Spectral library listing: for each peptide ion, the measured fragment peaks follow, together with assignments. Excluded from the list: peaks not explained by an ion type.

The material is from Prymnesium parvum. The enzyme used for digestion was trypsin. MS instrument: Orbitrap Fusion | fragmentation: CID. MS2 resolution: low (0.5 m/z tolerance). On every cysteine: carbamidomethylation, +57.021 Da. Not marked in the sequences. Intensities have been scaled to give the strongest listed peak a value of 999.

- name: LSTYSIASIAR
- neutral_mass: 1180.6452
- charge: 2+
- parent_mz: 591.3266
m/z RelativeIntensity assignment
482.30 999 y9-H2O++
582.16 927 precursor-H2O++
517.35 697 y5
717.45 504 y7
446.28 402 y4
630.43 250 y6
665.39 226 b6
880.50 218 y8
534.21 151 b5-H2O
359.24 129 y3
246.17 128 y2
981.61 116 y9
284.17 106 b3-H2O
647.43 105 b6-H2O
201.08 95 b2
552.24 81 b5
$$$$
Reliability: 99%